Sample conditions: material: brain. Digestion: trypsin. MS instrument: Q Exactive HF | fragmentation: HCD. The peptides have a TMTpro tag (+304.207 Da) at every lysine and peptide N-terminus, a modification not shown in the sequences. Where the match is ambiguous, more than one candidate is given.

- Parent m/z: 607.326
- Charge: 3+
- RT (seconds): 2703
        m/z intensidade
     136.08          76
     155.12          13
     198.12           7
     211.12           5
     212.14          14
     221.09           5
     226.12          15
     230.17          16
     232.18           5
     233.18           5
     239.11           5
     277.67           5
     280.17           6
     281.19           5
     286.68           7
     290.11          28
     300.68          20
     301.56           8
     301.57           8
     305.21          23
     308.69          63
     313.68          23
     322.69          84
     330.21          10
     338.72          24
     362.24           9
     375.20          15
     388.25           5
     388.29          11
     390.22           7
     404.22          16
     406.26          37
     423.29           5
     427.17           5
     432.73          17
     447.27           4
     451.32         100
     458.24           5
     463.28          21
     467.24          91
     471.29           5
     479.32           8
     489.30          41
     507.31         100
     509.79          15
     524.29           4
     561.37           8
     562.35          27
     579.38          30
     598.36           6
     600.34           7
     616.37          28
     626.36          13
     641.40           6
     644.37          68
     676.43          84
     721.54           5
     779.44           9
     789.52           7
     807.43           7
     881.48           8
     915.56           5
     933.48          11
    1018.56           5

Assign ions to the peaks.
Imm-Y 136.08, int PQ-CO 198.12, int TH-CO 211.12, int YG 221.09, int PQ 226.12, int TH 239.11, whole tag 305.21, b3-H2O 2+ 313.68, b3 2+ 322.69, y3-NH3 2+ 330.21, y3 2+ 338.72, b4 2+ 404.22, b1 406.26, b5 2+ 432.73, y1 451.32, b6-H3PO4 2+ 467.24, a2 479.32, b2-H2O 489.30, b2 507.31, y2-H2O 561.37, y2-NH3 562.35, y2 579.38, a3 616.37, b3-H2O 626.36, b3 644.37, y3 676.43, a4 779.44, y4 789.52, b4 807.43, y6-H3PO4 915.56, b6-H3PO4 933.48

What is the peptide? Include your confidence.
TTHYGS(+79.97)LPQK
Estimated confidence: 99%
Other possibilities: none

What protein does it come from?
Myelin basic protein (Mbp, P04370), residues 196 to 205.

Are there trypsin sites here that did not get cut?
No missed cleavages.

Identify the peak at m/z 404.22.
m/z: 404.22 | Ion: b4 2+ | Description: the first 4 residues (TTHY), charge 2+

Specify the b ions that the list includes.
b1, b2, b3, b4 and b5.